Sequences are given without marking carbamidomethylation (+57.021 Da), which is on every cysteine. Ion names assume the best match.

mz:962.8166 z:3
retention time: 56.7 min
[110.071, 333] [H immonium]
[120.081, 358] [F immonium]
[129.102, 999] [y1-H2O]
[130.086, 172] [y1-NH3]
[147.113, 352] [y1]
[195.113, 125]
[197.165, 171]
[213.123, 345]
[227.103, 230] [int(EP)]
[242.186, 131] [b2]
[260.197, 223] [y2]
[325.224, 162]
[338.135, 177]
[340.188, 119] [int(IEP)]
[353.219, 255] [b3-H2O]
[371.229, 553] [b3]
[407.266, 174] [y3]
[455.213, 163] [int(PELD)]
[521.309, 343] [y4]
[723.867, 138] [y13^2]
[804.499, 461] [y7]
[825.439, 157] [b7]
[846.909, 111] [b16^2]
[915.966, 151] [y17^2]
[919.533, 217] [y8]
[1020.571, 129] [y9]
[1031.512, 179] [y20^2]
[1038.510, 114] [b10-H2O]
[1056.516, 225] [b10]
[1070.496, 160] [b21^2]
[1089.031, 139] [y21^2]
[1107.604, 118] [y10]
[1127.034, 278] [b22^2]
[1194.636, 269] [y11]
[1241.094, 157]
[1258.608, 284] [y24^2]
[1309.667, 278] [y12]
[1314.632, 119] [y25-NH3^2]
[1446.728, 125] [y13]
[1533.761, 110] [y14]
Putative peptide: KIEPELDGSSPVTSHDSSTN(+0.98)GLINFIK (secure)
Precursor mass error: -0.5 ppm
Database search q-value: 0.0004
From protein: Glucose-6-phosphate isomerase (GPI, Q9N1E2)
Organism: Oryctolagus cuniculus
Residues the ladder does not order: K1-I2, P4-L6, G8-S10, P11-T13

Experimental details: The specimen is from Oryctolagus cuniculus. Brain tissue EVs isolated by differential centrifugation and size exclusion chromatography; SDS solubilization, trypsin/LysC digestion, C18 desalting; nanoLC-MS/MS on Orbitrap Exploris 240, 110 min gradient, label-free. Experimental condition: material: brain-derived extracellular vesicles. Cleavage enzyme: trypsin. The instrument used was Orbitrap Exploris 240.